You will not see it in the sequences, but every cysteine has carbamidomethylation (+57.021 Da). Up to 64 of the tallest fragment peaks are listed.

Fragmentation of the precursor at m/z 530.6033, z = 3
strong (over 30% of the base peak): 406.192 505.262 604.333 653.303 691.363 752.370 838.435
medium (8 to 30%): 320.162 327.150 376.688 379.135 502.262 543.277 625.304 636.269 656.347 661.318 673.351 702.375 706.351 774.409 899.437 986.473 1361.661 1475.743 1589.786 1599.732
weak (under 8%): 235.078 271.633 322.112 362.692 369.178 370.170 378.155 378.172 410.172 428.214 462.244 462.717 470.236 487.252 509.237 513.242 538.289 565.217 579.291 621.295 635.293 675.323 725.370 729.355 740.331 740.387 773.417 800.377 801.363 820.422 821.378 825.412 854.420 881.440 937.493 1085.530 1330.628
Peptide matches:
#1 KDHSGQVFSVVSN[Deamidated]GK (prob. 85%)
Monoisotopic mass: 1588.7845 Da; Error: +2.2 ppm; Intensity explained: 70%; Protein: Thrombospondin-1 (THBS1, P07996); Residues: 110-124; Protein's organism: Homo sapiens
Peak labels: 406.19 = y4; 505.26 = y5; 604.33 = y6; 691.36 = y7; 838.44 = y8; 937.49 = y9; 653.30 = b6; 327.15 = b6++; 752.37 = b7; 376.69 = b7++; 899.44 = b8; 986.47 = b9; 1085.53 = b10; 543.28 = b10++; 487.25 = y5-H2O; 673.35 = y7-H2O; 820.42 = y8-H2O; 635.29 = b6-H2O; 636.27 = b6-NH3; 881.44 = b8-H2O; 625.30 = a6; 1589.79 = parent

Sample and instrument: The sample was prepared from Homo sapiens. Digest: trypsin. The spectra were recorded on timsTOF Pro. Fragment m/z values are singly charged equivalents where a charge could be assigned, and as recorded otherwise.